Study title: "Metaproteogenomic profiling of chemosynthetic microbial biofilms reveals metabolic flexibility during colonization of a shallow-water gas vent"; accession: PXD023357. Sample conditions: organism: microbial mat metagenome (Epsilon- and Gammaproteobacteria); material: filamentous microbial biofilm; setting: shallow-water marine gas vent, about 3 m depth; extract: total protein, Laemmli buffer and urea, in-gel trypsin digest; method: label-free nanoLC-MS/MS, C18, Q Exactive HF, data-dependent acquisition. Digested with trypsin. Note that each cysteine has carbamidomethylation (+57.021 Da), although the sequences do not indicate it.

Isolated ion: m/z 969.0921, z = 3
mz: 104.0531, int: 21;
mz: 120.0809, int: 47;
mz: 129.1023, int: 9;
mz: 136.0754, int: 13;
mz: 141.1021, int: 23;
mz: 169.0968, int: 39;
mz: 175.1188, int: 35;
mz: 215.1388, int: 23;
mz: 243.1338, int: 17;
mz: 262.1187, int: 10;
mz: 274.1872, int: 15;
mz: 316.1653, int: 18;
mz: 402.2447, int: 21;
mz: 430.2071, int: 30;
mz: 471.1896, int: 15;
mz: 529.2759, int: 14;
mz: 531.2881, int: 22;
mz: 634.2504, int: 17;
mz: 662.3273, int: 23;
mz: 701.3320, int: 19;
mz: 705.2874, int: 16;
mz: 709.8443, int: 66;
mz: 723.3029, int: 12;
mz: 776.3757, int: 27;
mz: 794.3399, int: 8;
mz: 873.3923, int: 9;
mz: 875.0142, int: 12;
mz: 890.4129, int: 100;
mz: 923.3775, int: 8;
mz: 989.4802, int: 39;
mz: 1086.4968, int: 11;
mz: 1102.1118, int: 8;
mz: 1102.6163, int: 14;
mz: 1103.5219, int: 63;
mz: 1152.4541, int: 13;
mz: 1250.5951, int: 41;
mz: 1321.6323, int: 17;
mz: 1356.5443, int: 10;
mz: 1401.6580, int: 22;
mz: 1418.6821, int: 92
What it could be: no confident match